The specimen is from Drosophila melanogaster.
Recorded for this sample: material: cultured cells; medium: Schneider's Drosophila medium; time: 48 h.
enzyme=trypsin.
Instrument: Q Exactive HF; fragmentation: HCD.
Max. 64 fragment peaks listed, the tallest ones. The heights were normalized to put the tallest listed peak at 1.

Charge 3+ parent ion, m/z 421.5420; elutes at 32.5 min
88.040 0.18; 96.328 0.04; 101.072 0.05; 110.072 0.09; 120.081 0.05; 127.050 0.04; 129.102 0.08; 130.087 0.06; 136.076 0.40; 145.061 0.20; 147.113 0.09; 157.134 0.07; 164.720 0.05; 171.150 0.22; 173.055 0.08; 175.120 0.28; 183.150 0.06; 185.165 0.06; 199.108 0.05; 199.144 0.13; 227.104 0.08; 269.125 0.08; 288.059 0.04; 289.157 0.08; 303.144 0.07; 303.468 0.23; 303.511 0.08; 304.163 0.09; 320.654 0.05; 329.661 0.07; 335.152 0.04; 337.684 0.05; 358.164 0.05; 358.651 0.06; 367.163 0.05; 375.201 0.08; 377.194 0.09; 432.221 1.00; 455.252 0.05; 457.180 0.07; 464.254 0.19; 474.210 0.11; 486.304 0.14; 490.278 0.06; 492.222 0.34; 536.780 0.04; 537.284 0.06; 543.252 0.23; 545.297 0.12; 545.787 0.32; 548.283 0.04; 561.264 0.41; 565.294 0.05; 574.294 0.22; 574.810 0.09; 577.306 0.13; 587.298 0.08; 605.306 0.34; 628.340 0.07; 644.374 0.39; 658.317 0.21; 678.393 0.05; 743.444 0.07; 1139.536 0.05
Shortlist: {"DGYRLPEGAER": "99%"}
Modifications: none
Formula: C53H83N17O19
Precursor error: -0.7 ppm
Explained intensity: 62%
Organism: Drosophila melanogaster
Assignments:
88.04,a1
136.08,Y immonium
145.06,a2
173.06,b2
175.12,y1
199.11,int(PE-CO)
227.10,int(PE)
304.16,y2
320.65,y6-H2O^2
329.66,y6^2
375.20,y3
377.19,int(GYR)
432.22,y4
455.25,y8-H2O^2
464.25,y8^2
474.21,b4-H2O
490.28,int(GYRL)
492.22,b4
536.78,y9-H2O^2
543.25,y5-H2O
545.79,y9^2
561.26,y5
565.29,y10-H2O^2
574.29,y10^2
587.30,b5-H2O
605.31,b5
658.32,y6